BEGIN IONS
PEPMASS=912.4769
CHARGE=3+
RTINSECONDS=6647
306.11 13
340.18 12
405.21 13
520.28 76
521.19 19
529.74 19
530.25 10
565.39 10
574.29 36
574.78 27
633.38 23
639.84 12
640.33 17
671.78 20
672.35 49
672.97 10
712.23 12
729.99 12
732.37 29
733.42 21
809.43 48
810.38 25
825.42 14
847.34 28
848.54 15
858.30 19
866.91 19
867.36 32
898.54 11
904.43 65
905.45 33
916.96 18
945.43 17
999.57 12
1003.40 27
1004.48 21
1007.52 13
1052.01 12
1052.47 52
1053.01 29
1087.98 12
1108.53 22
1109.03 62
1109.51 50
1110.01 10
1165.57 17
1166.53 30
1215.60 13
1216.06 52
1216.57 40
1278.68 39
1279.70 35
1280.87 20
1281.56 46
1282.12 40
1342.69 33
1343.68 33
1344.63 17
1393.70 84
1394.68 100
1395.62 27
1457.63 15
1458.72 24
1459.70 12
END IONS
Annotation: 306.11: y2 +MR, 405.21: y3 +V, 520.28: y4 +D, 633.38: y5 +L, 732.37: y6 +V, 847.34: y7 +D, 904.43: y8 +G, 1003.40: y9 +V, 1342.69: y12 +PEL, 672.35: y12(2+), 1457.63: y13 +D, 565.39: b2 +[TMTpro]-LF, 809.43: b4 +DE, 1007.52: b6 +PT, 1165.57: b8 +SA, 1278.68: b9 +L, 639.84: b9(2+), 1393.70: b10 +D, 867.36: b13(2+) +PEL, 916.96: b14(2+) +V, 945.43: b15(2+) +G, 1052.47: b17(2+) +DV, 1109.03: b18(2+) +L, 1166.53: b19(2+) +D, 1216.06: b20(2+) +V, 1281.56: b21(2+) +M, 521.19: y4 M+1, 848.54: y7 M+1, 905.45: y8 M+1, 1004.48: y9 M+1, 1279.70: b9 M+1, 1343.68: y12 M+1
Peptide matches:
  [TMTpro]-LFDEPTSALDPELVGDVLDVMR, 0.99
Modified residues: a TMTpro tag on the N-terminus
Elemental formula: C115[13C]7H196N26[15N]2O40S
Error: +1.1 ppm
Bond coverage: 15 of 21
Measured neutral mass: 2734.409 Da

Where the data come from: Sample origin: Streptomyces formicae. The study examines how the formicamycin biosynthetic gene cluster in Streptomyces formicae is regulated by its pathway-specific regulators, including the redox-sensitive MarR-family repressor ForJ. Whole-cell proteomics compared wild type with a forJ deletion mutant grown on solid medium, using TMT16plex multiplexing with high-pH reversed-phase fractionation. Conditions of this sample: material: whole-cell biomass; medium: SFM agar; time: 5 days growth. The protein sample was treated with trypsin for digestion. Spectra were recorded on Orbitrap Eclipse using CID fragmentation. MS2 resolution: low (0.5 m/z tolerance).